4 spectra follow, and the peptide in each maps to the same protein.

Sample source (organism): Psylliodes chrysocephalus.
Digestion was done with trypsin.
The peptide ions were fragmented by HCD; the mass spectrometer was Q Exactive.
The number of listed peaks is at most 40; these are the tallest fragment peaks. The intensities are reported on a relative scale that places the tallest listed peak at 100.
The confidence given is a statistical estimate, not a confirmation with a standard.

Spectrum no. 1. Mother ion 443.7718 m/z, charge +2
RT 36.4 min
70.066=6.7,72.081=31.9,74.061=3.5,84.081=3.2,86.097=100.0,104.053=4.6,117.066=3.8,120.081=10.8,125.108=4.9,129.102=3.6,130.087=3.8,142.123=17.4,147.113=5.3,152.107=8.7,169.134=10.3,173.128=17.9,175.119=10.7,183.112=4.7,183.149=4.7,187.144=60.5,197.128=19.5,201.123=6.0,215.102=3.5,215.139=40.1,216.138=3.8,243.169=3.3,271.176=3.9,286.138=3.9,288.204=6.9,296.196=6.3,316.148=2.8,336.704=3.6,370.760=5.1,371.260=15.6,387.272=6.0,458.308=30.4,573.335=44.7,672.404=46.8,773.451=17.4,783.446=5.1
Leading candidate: LTVDAVLR, high
Fragment ions:
- 72.081: imm(V)
- 74.061: imm(T)
- 86.097: imm(L/I)
- 173.128: internal TV-CO
- 175.119: y1
- 183.112: internal TV-H2O
- 187.144: a2
- 197.128: b2-H2O
- 201.123: internal TV
- 215.102: internal VD
- 215.139: b2
- 271.176: y2-NH3
- 286.138: internal VDA
- 288.204: y2
- 296.196: b3-H2O
- 316.148: internal TVD
- 336.704: y6^2
- 387.272: y3
- 458.308: y4
- 573.335: y5
- 672.404: y6
- 773.451: y7

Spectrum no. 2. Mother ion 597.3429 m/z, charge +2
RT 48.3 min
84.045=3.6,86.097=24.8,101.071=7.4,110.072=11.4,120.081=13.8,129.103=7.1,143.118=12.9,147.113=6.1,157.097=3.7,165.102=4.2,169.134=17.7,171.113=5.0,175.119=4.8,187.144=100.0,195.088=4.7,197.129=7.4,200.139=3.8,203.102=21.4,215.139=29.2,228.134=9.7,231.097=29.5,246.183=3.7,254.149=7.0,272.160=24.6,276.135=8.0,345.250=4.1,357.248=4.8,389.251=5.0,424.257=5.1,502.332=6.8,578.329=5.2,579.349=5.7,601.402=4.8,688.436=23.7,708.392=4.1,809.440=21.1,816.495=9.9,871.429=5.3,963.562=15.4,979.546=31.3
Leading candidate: TLGITESFVVK, high
Fragment ions:
- 84.045: imm(E-H2O)
- 86.097: imm(L/I)
- 120.081: imm(F)
- 129.103: y1-H2O
- 143.118: internal LG-CO
- 147.113: y1
- 171.113: internal LG
- 187.144: a2
- 197.129: b2-H2O
- 203.102: internal TE-CO
- 215.139: b2
- 231.097: internal TE
- 246.183: y2
- 254.149: b3-H2O
- 272.160: b3
- 345.250: y3
- 579.349: y5
- 708.392: y6
- 809.440: y7
- 979.546: y9

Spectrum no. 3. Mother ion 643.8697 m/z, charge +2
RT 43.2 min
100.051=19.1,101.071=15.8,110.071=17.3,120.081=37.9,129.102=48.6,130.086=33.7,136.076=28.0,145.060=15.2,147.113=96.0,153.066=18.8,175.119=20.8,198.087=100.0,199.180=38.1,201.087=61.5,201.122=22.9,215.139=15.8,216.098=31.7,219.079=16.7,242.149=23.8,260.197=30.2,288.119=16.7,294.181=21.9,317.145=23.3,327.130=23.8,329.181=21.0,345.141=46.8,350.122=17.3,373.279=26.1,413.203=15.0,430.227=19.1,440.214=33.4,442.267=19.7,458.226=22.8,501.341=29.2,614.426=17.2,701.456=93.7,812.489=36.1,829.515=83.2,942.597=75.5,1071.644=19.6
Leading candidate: GSAELQSIQLIK, high
Fragment ions:
- 101.071: imm(Q)
- 129.102: y1-H2O
- 130.086: y1-NH3
- 145.060: b2
- 147.113: y1
- 198.087: b3-H2O
- 201.087: internal AE
- 201.122: internal SI
- 216.098: b3
- 242.149: internal LQ
- 260.197: y2
- 288.119: internal SAE
- 317.145: a4
- 327.130: b4-H2O
- 329.181: internal LQS
- 345.141: b4
- 373.279: y3
- 430.227: a5
- 440.214: b5-H2O
- 442.267: internal LQSI
- 458.226: b5
- 501.341: y4
- 614.426: y5
- 701.456: y6
- 812.489: y7-NH3
- 829.515: y7
- 942.597: y8
- 1071.644: y9

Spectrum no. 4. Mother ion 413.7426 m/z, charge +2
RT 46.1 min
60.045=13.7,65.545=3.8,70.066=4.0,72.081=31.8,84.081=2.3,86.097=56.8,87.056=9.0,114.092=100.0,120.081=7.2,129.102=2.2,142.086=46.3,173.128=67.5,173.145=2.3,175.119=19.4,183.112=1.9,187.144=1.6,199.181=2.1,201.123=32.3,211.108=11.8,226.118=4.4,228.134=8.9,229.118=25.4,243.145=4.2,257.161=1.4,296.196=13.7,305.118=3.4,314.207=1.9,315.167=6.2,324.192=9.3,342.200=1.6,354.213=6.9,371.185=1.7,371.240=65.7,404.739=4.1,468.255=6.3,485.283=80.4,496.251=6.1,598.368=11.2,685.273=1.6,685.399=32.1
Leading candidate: [Acetyl]-VSLNPVR, high
Fragment ions:
- 60.045: imm(S)
- 70.066: imm(P)
- 72.081: imm(V)
- 86.097: imm(L/I)
- 87.056: imm(N)
- 114.092: a1
- 142.086: b1
- 175.119: y1
- 201.123: a2
- 211.108: b2-H2O
- 228.134: internal LN
- 229.118: b2
- 243.145: y4^2
- 257.161: y2-NH3
- 314.207: a3
- 315.167: internal SLN
- 324.192: b3-H2O
- 342.200: b3
- 354.213: y3-NH3
- 371.240: y3
- 404.739: precursor-H2O^2
- 468.255: y4-NH3
- 485.283: y4
- 598.368: y5
- 685.399: y6

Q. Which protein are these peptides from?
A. T-complex protein 1 subunit beta (PSYICH_LOCUS1455, A0A9P0G3Q7).

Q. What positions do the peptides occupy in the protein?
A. VSLNPVR (2-8), LTVDAVLR (181-188), GSAELQSIQLIK (191-202), TLGITESFVVK (489-499).

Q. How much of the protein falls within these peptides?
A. The coverage comes to 38 of 534 residues, or 7%.